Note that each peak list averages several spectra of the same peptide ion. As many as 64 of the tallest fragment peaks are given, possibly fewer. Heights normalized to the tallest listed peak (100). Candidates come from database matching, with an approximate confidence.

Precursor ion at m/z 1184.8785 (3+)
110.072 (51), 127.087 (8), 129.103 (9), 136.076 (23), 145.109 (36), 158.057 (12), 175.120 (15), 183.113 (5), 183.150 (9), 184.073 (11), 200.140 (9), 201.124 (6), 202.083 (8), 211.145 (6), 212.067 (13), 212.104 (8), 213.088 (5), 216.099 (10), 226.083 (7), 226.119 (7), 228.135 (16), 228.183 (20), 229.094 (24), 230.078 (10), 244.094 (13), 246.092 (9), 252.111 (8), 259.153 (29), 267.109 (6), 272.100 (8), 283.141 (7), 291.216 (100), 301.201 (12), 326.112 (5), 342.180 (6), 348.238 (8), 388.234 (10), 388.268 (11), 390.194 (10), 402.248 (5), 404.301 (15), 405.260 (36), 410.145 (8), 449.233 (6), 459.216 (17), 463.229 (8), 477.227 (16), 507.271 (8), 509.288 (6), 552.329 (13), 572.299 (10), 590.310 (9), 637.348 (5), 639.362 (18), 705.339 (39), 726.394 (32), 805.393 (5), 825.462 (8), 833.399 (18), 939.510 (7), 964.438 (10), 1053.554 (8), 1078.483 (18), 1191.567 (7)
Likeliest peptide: (+144.10)-NMSLDQMNILNNHEEDNDDINNVSSFNK(+144.10) 0.99
Calculated monoisotopic mass: 3551.6137 Da; Intensity explained: 71%
Explained peaks: [(110.072, "immonium H"), (145.109, "whole tag"), (183.113, "internal SL-H2O"), (200.140, "internal NI-CO"), (201.124, "internal SL"), (202.083, "internal DN-CO"), (216.099, "internal DQ-CO"), (228.135, "internal NI"), (229.094, "internal NN"), (230.078, "internal DN"), (244.094, "internal DQ"), (246.092, "internal MN"), (252.111, "internal NH"), (259.153, "b1"), (267.109, "internal HE"), (291.216, "y1"), (342.180, "internal LNN"), (388.234, "y2-NH3"), (390.194, "b2"), (405.260, "y2"), (449.233, "a3"), (459.216, "b3-H2O"), (477.227, "b3"), (552.329, "y3"), (572.299, "b4-H2O"), (590.310, "b4"), (639.362, "y4"), (705.339, "b5"), (726.394, "y5"), (805.393, "a6"), (825.462, "y6"), (833.399, "b6"), (939.510, "y7"), (964.438, "b7"), (1053.554, "y8"), (1078.483, "b8"), (1191.567, "b9")]

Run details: Derived from Plasmodium falciparum. Ions fragmented via HCD.